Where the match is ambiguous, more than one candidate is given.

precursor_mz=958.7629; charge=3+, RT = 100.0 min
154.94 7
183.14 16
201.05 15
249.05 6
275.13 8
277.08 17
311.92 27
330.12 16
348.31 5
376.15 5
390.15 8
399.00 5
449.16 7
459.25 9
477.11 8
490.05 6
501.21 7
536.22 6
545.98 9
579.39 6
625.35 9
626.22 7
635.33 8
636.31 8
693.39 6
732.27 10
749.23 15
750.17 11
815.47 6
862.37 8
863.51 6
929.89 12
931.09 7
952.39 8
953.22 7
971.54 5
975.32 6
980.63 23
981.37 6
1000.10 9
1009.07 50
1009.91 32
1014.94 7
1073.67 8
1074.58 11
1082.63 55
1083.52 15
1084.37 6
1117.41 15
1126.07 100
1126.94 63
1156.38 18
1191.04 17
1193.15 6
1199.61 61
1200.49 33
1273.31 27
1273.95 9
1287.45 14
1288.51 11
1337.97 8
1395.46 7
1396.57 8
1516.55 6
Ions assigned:
y3 +AGK: 275.13
y4 +D: 390.15
y9: 952.39
y11 +GF: 1156.38
y12 +M: 1287.45
y14 +TQ: 1516.55
y15(2+) +L: 815.47
y17(2+) +ND: 929.89
y18(2+) +T: 980.63
y19(2+) +G: 1009.07
y20(2+) +F: 1082.63
y21(2+) +S: 1126.07
y22(2+) +F: 1199.61
y23(2+) +F: 1273.31
b2 +EA: 201.05
b3 +E: 330.12
b4 +F: 477.11
y18-18(2+): 971.54
y19-18(2+): 1000.10
y20-18(2+): 1073.67
b2-18: 183.14
b3-18: 311.92
b4-18: 459.25
b18-18(2+): 981.37
a4: 449.16
y21-17(2+) or y21-18(2+): 1117.41
y22-17(2+) or y22-18(2+): 1191.04
y12+i: 1288.51
Ranking:
  EAEFFSFGTNDLTQMGFGFSRDDAGK [99%]
Molecular formula: C127H180N32O43S
Calculated monoisotopic mass: 2873.2603 Da
Precursor mass error: +2.3 ppm
Explained intensity: 59%
Bond coverage: 15 of 25
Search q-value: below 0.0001
From protein: Pyruvate, phosphate dikinase (ppdK, D6GPQ7)
Location: 758-783

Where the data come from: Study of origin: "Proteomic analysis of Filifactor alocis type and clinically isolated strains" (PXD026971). The sample under study is from Filifactor alocis. Recorded for this sample: material: cells; medium: fastidious anaerobe agar; time: 3 days; extract: tryptic digest (PreOmics iST). Proteolytic enzyme: trypsin. Instrument: Orbitrap Fusion, HCD. Fragment masses are of low resolution, good to about 0.5 m/z.